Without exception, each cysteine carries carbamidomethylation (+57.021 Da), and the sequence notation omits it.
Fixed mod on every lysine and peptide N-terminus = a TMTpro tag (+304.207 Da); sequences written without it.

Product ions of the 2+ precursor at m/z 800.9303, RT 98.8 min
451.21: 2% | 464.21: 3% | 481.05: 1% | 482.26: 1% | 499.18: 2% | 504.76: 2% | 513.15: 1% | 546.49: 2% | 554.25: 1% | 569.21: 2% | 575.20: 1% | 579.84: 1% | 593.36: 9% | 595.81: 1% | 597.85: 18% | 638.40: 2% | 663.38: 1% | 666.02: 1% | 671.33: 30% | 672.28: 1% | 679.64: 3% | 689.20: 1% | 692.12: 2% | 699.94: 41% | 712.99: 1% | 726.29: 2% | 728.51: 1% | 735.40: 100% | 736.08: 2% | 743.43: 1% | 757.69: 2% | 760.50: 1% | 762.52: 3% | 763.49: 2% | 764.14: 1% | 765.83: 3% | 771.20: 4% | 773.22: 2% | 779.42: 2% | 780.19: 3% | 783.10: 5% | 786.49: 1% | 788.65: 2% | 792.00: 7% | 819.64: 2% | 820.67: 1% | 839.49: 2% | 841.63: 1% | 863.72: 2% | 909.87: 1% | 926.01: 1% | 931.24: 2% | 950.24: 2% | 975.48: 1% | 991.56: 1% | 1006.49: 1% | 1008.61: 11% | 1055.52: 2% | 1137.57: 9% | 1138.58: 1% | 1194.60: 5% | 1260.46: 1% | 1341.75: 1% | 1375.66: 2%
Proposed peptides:
1. IQSEFVEGFGAL (90%)
Modified residues: only the fixed ones; Molecular formula: C68[13C]7H114N14[15N]2O22; Monoisotopic mass: 1599.8469 Da; Precursor error: -0.5 ppm; Share of listed intensity explained: 16%; Bonds covered: 5 of 11; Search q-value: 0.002; Neutral mass: 1599.846 Da; Peptide ends: one end was not made by the enzyme; Residues whose order the peaks leave open: I1-Q2, S3-E4, F5-V6, F9-L12
Peak assignments: b6 (1008.61) | y6 (593.36) | b7 (1137.57) | p-H2O++ (792.00) | b8 (1194.60) | y5 (464.21) | b4 (762.52) | y10 (1055.52) | y8 (839.49) | b7 13C (1138.58)

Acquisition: The material is from Streptomyces venezuelae. Sample conditions: strain: NRRL B-65442; material: mycelium from agar colonies; time: 5 days; mixed channels: wild type and mtrA deletion, each on MYM agar and R2YE agar; genome: NZ_CP018074.1. Cleavage enzyme: trypsin. MS2 spectra: CID, acquired on Orbitrap Eclipse. Fragment m/z values are accurate only to about 0.5.